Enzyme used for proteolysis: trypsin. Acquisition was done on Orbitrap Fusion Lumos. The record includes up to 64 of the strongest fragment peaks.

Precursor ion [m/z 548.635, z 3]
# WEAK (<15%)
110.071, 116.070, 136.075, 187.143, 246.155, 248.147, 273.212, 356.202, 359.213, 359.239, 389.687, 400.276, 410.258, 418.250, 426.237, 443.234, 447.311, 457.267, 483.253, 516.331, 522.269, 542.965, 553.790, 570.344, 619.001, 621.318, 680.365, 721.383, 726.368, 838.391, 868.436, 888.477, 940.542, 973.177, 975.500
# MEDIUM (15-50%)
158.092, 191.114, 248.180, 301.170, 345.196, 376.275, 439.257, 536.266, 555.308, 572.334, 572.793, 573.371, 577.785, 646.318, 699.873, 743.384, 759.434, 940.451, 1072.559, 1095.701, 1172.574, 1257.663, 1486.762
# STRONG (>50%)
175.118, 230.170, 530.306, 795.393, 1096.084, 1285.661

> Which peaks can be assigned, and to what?
175.118 y1 +R, 246.155 y2 +A, 359.239 y3 +I, 573.371 y5 +TL, 759.434 y7 +GE, 888.477 y8 +E, 975.500 y9 +S, 1072.559 y10 +P, 359.213 b1 +[TMT6plex]-E, 572.334 b3 +GR, 443.234 b6 2+ +PSE, 536.266 b8 2+ +GE, 1172.574 b9 +T, 1285.661 b10 +L, 699.873 b11 2+ +I, 158.092 y1-NH3, 555.308 b3-NH3, 868.436 b6-NH3, 577.785 b9-H2O 2+, 1257.663 a10, 457.267 internal-ETLI, 230.170 intact tag

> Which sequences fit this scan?
[TMT6plex]-EGRPSEGETLIAR
Reliability: 99%